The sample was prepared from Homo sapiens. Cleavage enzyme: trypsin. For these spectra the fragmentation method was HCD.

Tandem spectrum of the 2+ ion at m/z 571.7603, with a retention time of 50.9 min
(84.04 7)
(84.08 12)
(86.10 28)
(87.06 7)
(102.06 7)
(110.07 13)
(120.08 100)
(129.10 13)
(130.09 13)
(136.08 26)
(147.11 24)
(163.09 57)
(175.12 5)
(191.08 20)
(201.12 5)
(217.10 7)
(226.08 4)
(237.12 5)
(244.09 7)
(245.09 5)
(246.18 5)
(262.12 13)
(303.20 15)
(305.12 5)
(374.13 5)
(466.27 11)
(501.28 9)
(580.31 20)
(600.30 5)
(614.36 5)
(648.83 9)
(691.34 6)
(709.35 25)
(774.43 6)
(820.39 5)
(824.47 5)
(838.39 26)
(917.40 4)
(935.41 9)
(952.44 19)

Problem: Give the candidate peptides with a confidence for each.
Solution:
1) [Carbamyl]-FNEENYGVK	99%

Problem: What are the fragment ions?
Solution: imm. F = 120.08, a1 = 163.09, imm. Y = 136.08, y7 = 838.39, y6 = 709.35, y1 = 147.11, y5 = 580.31, b1 = 191.08, y8 = 952.44, y3 = 303.20, y1-H2O = 129.10, y1-NH3 = 130.09, imm. K-NH3 = 84.08, y4 = 466.27, y8-NH3 = 935.41, internal-NE = 244.09, imm. N = 87.06, imm. E = 102.06, imm. E-H2O = 84.04, y6-H2O = 691.34, b2 = 305.12, y2 = 246.18, internal-NE-H2O = 226.08

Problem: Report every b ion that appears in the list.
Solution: b1 and b2.

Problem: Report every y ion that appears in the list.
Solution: y1, y2, y3, y4, y5, y6, y7 and y8.

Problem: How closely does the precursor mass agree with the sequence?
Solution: With a calculated m/z of 571.7593, the error comes to +1.8 ppm.

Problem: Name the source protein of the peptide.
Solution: Ataxin-2-like protein (ATXN2L, Q8WWM7), residues 259 to 267.